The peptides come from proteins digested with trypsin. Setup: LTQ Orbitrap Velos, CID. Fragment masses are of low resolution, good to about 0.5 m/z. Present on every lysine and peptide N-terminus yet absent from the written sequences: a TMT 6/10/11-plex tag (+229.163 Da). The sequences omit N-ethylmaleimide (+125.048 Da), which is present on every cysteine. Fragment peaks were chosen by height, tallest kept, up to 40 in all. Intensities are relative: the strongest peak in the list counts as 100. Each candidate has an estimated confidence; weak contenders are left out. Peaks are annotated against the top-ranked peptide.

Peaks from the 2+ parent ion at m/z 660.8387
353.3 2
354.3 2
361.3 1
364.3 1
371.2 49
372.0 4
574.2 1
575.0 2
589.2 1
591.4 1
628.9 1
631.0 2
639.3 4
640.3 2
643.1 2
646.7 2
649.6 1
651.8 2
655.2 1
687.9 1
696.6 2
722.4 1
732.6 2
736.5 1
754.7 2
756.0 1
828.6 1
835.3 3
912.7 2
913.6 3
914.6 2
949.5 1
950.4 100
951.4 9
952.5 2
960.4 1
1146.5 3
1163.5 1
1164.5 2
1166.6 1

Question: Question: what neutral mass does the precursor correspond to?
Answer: Subtract 1.00728 from the m/z and multiply the result by 2: 1319.663 Da.

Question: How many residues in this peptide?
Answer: It contains 8 residues.

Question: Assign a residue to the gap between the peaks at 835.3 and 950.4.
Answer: The spacing of 115.1 matches aspartate (D), whose residue mass is 115.0.

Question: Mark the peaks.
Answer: 371.2: y3, 835.3: b4, 950.4: b5, 1146.5: b7, 353.3: y3-H2O, 354.3: y3-NH3, 372.0: y3 isotope, 951.4: b5 isotope

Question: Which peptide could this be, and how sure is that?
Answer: MCFVDPVR
Confidence in the match: 0.99
Runners-up: n/a

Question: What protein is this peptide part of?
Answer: Zinc finger FYVE domain-containing protein 21 (Zfyve21, Q8VCM3), residues 87 to 94.

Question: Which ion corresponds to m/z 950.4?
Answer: The peak at m/z 950.4 is assigned to b5, which represents the first 5 residues (MCFVD), charge 1+.

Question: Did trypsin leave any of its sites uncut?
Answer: There are none.